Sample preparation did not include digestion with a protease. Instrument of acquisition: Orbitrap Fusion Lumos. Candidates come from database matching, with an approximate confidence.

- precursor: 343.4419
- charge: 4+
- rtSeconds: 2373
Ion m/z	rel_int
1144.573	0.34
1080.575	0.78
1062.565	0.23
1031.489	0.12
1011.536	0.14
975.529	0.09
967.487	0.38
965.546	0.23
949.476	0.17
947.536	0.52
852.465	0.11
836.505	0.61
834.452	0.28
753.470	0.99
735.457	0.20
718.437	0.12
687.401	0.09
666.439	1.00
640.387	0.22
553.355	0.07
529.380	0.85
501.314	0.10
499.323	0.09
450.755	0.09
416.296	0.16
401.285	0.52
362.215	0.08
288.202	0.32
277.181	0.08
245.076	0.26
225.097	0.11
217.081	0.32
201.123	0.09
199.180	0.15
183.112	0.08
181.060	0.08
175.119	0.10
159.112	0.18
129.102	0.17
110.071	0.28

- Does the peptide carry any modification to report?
  Yes, it carries oxidation on M5.

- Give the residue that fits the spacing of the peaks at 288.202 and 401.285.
  Observed 113.083, residue mass 113.084, matched to leucine or isoleucine (L/I).

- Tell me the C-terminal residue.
  Leucine or isoleucine (L/I).

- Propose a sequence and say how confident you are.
  ILDEM(ox)SHKLRL (confident, 99%)

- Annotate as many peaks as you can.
  immonium H 110.071
a2 199.180
internal DE-CO 217.081
internal SH 225.097
internal DE 245.076
y2 288.202
y3 401.285
y7++ 450.755
y4 529.380
y5 666.439
y6-H2O 735.457
y6 753.470
y7-CH4SO 836.505
y8-CH4SO 965.546
y8-H2O 1011.536
y9-CH4SO 1080.575
y9 1144.573

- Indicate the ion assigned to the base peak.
  The peak at m/z 666.439 comes from y5, that is, the last 5 residues (HKLRL), charge 1+.

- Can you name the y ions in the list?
  y2, y3, y4, y5, y6, y7 and y9.

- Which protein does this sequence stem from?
  Dihydroxyacetone phosphate acyltransferase (GNPAT, O15228, Homo sapiens), residues 106 to 116.